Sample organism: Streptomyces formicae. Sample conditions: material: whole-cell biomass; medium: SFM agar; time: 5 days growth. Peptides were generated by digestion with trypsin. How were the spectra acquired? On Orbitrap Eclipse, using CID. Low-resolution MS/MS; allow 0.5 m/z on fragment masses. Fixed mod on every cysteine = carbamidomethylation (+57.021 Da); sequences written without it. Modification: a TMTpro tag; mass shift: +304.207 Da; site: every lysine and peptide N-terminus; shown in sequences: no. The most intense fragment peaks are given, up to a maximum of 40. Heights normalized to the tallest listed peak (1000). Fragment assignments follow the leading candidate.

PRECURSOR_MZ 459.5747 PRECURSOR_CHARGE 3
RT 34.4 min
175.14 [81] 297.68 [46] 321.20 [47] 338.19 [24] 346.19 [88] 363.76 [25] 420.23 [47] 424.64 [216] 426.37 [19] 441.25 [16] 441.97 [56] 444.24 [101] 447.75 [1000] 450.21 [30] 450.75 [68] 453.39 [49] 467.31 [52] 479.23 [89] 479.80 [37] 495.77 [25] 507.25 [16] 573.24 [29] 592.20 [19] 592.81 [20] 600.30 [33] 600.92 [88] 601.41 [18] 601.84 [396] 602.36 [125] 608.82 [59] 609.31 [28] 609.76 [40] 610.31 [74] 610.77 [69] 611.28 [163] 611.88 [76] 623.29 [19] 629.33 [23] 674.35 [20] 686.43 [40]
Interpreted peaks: 175.14 = y1 | 346.19 = b3++ | 420.23 = b1 | 444.24 = y4 | 467.31 = b5++ | 479.23 = y8++ | 495.77 = b6++ | 573.24 = y5 | 601.84 = b8++ | 686.43 = y6
Possible peptides:
#1 DRDIEGPDR, probability 99%
Modified residues: only the fixed ones | Molecular formula: C50[13C]7H94N16[15N]2O21 | Share of listed intensity explained: 27% | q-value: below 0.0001 | From protein: glycogen phosphorylase (KY5_5584, A0A291QG66) | Residues: 100-108 | Measured neutral mass: 1375.702 Da | Order taken from the database: R2-D3, P7-D8